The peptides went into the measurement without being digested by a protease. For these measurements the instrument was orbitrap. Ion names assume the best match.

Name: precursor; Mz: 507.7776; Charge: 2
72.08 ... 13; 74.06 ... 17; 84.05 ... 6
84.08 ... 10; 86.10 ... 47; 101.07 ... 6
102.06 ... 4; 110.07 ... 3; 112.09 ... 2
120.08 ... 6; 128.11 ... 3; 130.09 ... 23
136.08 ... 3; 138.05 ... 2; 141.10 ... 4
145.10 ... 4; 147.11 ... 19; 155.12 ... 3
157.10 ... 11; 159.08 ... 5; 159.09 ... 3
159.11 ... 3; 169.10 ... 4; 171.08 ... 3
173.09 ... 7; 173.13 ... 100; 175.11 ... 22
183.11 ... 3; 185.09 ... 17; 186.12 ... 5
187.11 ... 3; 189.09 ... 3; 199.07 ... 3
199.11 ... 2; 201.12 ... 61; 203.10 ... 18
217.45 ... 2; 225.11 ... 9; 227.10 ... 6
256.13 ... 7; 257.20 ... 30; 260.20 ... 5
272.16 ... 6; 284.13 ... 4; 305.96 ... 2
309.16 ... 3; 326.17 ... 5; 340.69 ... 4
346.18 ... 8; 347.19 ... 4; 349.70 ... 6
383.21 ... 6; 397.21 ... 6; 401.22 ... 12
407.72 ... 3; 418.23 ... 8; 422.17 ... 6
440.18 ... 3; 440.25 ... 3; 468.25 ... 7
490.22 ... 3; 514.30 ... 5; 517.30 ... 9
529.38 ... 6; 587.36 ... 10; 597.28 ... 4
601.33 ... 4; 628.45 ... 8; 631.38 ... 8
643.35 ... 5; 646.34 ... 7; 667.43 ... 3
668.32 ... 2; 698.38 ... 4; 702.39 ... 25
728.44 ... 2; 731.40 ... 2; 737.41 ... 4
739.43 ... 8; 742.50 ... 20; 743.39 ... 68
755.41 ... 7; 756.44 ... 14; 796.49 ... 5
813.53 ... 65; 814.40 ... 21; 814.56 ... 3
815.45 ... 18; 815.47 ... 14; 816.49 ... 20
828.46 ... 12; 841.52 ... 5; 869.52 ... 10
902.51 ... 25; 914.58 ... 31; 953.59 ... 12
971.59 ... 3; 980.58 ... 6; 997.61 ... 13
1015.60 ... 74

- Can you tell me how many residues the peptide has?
  It contains 10 residues.

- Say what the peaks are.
  147.11 = y1 +K, 347.19 = y3 +AE, 418.23 = y4 +A, 517.30 = y5 +V, 646.34 = y6 +E, 743.39 = y7 +P, 407.72 = y8++ +A, 201.12 = b2 +TV, 272.16 = b3 +A, 130.09 = y1-NH3, 183.11 = b2-H2O, 74.06 = a1, 173.13 = a2, 326.17 = PEV internal, 397.21 = VAPE internal, 468.25 = PEVAA internal, 597.28 = PEVAAE internal, 72.08 = immonium V, 84.05 = immonium E-H2O, 84.08 = immonium K-NH3, 102.06 = immonium E

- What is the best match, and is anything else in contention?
  TVAPEVAAEK
Match confidence: 0.99
Further peaks fit a co-eluting peptide: TTANVRIIK, 2+, precursor 508.32. Ions: 203.10 = b2, 260.20 = y2, 529.38 = y4, 628.45 = y5, 742.50 = y6, 756.44 = b7, 813.53 = y7, 869.52 = b8, 914.58 = y8